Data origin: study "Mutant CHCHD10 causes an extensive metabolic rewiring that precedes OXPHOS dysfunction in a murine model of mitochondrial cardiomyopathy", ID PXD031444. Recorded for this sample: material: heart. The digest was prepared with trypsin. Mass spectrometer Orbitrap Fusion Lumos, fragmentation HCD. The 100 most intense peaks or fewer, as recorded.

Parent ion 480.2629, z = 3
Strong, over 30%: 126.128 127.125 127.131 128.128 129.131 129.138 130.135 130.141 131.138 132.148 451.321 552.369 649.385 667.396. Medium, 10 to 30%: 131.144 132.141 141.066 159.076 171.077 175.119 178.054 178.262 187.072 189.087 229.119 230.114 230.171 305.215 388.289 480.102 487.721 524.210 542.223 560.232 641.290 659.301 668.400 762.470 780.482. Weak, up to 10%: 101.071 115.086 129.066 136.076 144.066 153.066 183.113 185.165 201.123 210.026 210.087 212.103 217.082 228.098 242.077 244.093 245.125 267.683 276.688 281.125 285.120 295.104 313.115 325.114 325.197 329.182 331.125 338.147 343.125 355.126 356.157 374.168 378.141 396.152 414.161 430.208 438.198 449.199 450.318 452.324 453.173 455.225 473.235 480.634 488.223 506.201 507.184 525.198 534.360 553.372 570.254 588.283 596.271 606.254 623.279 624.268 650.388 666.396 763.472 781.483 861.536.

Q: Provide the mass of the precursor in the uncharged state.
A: 1437.767 Da = 3 × (m/z − 1.00728).

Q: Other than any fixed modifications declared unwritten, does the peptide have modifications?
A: Affirmative: a TMTpro tag on K11.

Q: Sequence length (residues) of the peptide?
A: 11 residues in total.

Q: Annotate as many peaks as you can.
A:
ion	m/z
y1	451.321
y2	552.369
y2++	276.688
y3	667.396
y4	780.482
b2	187.072
b3	244.093
b4	331.125
b6	560.232
b7	659.301
y2-H2O	534.360
y2-H2O++	267.683
y3-H2O	649.385
y3-H2O++	325.197
y4-H2O	762.470
y5-H2O	861.536
b4-H2O	313.115
b5-H2O	414.161
b6-H2O	542.223
b7-H2O	641.290
a2	159.076
ST-H2O internal	171.077
ST internal	189.087
ID-CO internal	201.123
TQ-H2O internal	212.103
DT internal	217.082
ID internal	229.119
TQ internal	230.114
TQV internal	329.182
GSTQ internal	374.168
imm(Q)	101.071
tag ion	305.215
reporter	126.128
reporter	127.125
reporter	127.131
reporter	128.128
reporter	129.131
reporter	129.138
reporter	130.135
reporter	130.141
reporter	131.138
reporter	131.144
reporter	132.141
reporter	132.148
y1 isotope	452.324
y2 isotope	553.372
y3-H2O isotope	650.388
y3 isotope	668.400
y4-H2O isotope	763.472
y4 isotope	781.483

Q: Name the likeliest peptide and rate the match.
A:
- ADGSTQVIDTK[TMTpro] - 99%

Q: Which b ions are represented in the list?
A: b2, b3, b4, b6 and b7.

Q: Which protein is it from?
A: Dihydrolipoyl dehydrogenase, mitochondrial (Dld, O08749), residues 167 to 177.